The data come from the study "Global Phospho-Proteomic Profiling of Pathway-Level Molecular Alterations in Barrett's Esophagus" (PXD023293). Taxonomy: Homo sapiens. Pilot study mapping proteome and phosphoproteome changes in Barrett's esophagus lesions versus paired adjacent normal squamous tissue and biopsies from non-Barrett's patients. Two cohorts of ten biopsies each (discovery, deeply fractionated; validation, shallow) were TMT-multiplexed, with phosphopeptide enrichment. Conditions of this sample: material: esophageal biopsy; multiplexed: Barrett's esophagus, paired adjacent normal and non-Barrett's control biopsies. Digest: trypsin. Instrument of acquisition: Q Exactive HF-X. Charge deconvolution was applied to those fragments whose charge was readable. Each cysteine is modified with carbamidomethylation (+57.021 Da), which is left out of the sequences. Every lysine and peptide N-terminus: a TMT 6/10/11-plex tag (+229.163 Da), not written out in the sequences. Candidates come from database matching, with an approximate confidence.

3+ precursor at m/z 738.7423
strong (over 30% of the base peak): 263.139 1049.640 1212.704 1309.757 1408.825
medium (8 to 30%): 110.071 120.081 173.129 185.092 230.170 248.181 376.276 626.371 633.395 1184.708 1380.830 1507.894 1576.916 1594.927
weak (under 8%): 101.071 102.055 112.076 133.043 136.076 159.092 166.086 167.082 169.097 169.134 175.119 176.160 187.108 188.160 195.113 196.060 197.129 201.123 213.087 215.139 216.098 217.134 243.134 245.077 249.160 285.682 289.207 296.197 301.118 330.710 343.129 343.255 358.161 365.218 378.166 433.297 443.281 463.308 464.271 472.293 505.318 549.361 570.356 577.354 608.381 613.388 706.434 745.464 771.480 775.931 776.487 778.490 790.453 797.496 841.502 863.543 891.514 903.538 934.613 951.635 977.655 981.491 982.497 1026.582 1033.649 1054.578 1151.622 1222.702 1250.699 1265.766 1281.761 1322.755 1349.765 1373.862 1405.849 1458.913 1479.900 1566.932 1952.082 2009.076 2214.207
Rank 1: SFIKDYPVVSIEDPF
Posterior probability: 0.99
Calculated mass: 2213.2026 Da
Precursor mass error: +1.1 ppm
Protein match: Alpha-enolase (ENO1, P06733)
Protein's organism: Homo sapiens
Observed mass: 2213.205 Da
Peptide ends: one end was not made by the enzyme
What each peak is: imm. E at 102.055; imm. F at 120.081; imm. Y at 136.076; y1 at 166.086; VS-H2O internal at 169.097; PV-CO internal at 169.134; SI-CO internal at 173.129; DP-CO internal at 185.092; VS internal at 187.108; PV internal at 197.129; SI internal at 201.123; DP internal at 213.087; IE-CO internal at 215.139; whole tag at 230.170; IE internal at 243.134; ED internal at 245.077; y2 at 263.139; a1 at 289.207; PVV internal at 296.197; IED internal at 358.161; y3 at 378.166; b2 at 464.271; a3 at 549.361; b3 at 577.354; b4 at 934.613; b5 at 1049.640; a6 at 1184.708; b6 at 1212.704; a7 at 1281.761; b7 at 1309.757; a8 at 1380.830; b8 at 1408.825; a9 at 1479.900; b9 at 1507.894; a10 at 1566.932; b10-H2O at 1576.916; b10 at 1594.927; b13 at 1952.082; prec at 2214.207